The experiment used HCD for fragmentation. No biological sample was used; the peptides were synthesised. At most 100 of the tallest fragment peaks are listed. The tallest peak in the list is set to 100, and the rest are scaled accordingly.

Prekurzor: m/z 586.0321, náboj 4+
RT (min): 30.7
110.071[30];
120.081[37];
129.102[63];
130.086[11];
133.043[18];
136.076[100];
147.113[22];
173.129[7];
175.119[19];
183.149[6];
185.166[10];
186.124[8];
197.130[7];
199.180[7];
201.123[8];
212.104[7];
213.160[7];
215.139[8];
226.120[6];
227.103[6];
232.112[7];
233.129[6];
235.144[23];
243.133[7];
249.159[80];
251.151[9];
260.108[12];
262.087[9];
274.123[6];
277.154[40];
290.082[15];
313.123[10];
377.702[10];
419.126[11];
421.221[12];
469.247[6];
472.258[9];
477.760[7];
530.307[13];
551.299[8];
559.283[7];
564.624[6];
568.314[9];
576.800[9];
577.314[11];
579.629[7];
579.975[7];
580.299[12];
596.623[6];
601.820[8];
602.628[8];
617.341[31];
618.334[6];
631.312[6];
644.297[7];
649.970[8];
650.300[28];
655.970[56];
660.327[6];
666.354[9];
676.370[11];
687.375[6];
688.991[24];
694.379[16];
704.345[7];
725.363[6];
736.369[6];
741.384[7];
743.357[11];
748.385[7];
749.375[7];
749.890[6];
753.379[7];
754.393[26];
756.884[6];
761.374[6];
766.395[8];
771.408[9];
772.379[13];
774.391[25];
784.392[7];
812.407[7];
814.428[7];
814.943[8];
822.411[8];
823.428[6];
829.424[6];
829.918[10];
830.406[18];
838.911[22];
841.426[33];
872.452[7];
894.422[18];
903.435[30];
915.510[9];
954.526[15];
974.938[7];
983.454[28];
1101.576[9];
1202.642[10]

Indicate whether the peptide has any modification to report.
Yes. To be listed: carbamidomethylation on C4 and carbamidomethylation on C7.

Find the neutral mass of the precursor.
2340.099 Da, the result of (m/z minus 1.00728) times 4.

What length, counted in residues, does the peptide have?
19 amino acid residues.

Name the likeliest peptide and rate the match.
LYVC[Carbamidomethyl]EEC[Carbamidomethyl]GKTFISHSNLQR
Match probability: 0.99

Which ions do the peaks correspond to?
[(110.071, "immonium H"), (120.081, "immonium F"), (133.043, "immonium C(cam)"), (136.076, "immonium Y"), (173.129, "internal IS-CO"), (175.119, "y1"), (186.124, "internal GK"), (201.123, "internal IS"), (232.112, "internal VC[Carbamidomethyl]-CO"), (249.159, "a2"), (260.108, "internal VC[Carbamidomethyl]"), (262.087, "internal C[Carbamidomethyl]E-CO"), (277.154, "b2"), (290.082, "internal C[Carbamidomethyl]E"), (377.702, "y6^2"), (419.126, "internal C[Carbamidomethyl]EE"), (421.221, "y7^2"), (469.247, "y8-NH3^2"), (477.760, "y8^2"), (530.307, "y4"), (551.299, "y9^2"), (601.820, "y10^2"), (602.628, "y15^3"), (617.341, "y5"), (655.970, "y16^3"), (688.991, "y17^3"), (694.379, "y12^2"), (743.357, "y18^3"), (754.393, "y6"), (774.391, "y13^2"), (823.428, "y7-H2O"), (829.918, "y14-H2O^2"), (830.406, "y14-NH3^2"), (838.911, "y14^2"), (841.426, "y7"), (894.422, "y15-H2O^2"), (903.435, "y15^2"), (954.526, "y8"), (974.938, "y16-NH3^2"), (983.454, "y16^2"), (1101.576, "y9"), (1202.642, "y10")]

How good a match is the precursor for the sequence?
A theoretical m/z of 586.0320 puts the error at +0.1 ppm.

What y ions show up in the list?
y1, y4, y5, y6, y7, y8, y9, y10, y12, y13, y14, y15, y16, y17 and y18.

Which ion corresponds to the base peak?
The signal at m/z 136.076 corresponds to immonium Y, namely the immonium ion of tyrosine.

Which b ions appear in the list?
b2.